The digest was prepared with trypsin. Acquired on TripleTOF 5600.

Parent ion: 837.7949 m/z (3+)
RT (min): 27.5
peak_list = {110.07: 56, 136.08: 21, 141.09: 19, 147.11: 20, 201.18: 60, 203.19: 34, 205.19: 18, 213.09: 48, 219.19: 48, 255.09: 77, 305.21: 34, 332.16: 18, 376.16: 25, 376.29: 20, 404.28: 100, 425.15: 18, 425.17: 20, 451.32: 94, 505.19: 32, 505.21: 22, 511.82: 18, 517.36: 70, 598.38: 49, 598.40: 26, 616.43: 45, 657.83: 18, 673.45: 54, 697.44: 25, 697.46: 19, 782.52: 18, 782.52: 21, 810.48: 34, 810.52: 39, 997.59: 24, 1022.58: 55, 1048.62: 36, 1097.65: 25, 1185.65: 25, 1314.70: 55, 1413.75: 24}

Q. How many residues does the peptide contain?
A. Length: 18 residues.

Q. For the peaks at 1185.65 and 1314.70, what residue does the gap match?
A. The residue mass of glutamate (E) is 129.04, which matches the gap of 129.05.

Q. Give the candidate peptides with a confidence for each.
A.
- (itraq8)-VLVGHPDYEVTGGSVVFK(itraq8) (0.99)

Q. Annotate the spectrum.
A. y1 at 451.32; y2 at 598.38; y3 at 697.46; y7 at 997.59; b1 at 404.28; b2 at 517.36; b3 at 616.43; b4 at 673.45; b5 at 810.52; b7 at 1022.58; b8 at 1185.65; b9 at 1314.70; b10 at 1413.75; a1 at 376.29; a5 at 782.52; int PDYE at 505.19; imm(H) at 110.07; imm(Y) at 136.08

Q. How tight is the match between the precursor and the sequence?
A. The calculated value is m/z 837.8071, and the resulting error is -14.5 ppm.

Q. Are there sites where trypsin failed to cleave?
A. No.

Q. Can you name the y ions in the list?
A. y1, y2, y3 and y7.